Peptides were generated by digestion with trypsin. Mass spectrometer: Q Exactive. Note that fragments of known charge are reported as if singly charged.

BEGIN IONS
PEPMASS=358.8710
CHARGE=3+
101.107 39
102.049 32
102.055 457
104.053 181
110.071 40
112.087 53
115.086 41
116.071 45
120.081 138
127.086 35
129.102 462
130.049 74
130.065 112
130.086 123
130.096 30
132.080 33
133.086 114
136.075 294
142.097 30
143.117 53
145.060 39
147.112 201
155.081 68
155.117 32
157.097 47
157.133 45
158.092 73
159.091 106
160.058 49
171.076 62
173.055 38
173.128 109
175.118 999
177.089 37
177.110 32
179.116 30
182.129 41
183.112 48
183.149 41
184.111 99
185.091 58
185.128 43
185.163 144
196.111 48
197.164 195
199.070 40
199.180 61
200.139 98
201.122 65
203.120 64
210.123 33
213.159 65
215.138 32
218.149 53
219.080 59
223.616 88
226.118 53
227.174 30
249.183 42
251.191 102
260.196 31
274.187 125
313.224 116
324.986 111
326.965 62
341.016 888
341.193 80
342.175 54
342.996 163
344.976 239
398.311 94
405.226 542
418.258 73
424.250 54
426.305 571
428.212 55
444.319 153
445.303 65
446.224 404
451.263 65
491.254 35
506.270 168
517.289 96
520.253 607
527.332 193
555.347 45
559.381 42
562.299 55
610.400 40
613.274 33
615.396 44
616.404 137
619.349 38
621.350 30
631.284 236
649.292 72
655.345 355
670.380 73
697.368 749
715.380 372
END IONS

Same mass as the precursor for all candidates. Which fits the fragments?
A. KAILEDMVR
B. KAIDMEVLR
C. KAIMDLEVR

A, sequence KAILEDMVR. Matching the b and y ions to the spectrum gives 11 for A, 3 for B and 4 for C.

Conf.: 0.99
Fragment ions: y1 = 175.12 | y4 = 520.25 | b4 = 426.31 | y3 = 405.23 | imm(E) = 102.06 | y5-H2O = 631.28 | imm(M) = 104.05 | y2 = 274.19 | b3 = 313.22 | b2 = 200.14 | a4 = 398.31 | y1-NH3 = 158.09 | b6 = 670.38 | y5 = 649.29 | y3(2+) = 203.12 | imm(R-NH3) = 112.09 | b2-NH3 = 183.11 | b5 = 555.35 | b2-H2O = 182.13 | a1 = 101.11